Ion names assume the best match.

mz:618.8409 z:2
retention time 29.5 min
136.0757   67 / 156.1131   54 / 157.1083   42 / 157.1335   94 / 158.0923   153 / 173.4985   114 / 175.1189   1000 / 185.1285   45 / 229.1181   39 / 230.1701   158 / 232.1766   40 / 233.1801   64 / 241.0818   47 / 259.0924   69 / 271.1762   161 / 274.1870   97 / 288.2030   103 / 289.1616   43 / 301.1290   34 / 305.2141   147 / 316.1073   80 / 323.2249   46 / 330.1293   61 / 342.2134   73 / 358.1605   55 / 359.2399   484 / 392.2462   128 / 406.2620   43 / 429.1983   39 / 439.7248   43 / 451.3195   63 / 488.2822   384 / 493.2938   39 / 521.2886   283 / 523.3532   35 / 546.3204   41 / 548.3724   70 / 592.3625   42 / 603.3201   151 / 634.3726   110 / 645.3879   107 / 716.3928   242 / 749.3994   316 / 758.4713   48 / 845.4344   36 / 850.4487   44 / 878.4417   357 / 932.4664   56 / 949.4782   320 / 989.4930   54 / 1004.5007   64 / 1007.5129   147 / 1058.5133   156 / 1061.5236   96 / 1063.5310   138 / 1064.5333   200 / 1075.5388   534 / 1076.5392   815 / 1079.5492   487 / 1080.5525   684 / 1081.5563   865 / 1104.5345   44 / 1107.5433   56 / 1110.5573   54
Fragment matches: 175.12 (y1), 359.24 (y3), 488.28 (y4), 878.44 (b5), 949.48 (b6), 749.40 (b4), 521.29 (b2), 716.39 (y6), 271.18 (y2-NH3), 158.09 (y1-NH3), 305.21 (cleaved tag), 392.25 (b1), 288.20 (y2), 342.21 (y3-NH3), 330.13 (int. EEA), 358.16 (int. EVE), 850.45 (a5), 592.36 (a3), 157.11 (y1-H2O), 493.29 (a2), 429.20 (int. VEEA), 845.43 (y7)
What it could be:
#1 [TMTpro]-SEVEEAIR | very high, 98%
Precursor mass error: -0.8 ppm | Intensity explained: 42% | Backbone bonds with an ion: 6 of 7 | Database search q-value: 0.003 | From protein: Angiotensin-converting enzyme 2 (Ace2, Q5EGZ1) | Taxon: Rattus norvegicus | Observed mass: 1235.667 Da | Order taken from the database: V3-E4

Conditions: Sample organism: Rattus norvegicus. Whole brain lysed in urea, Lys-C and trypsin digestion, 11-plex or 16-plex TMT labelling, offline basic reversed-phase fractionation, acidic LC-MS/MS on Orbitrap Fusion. Sample conditions: material: whole brain. The peptides result from digestion with trypsin. The peptide ions were fragmented by HCD; the mass spectrometer was Orbitrap Fusion.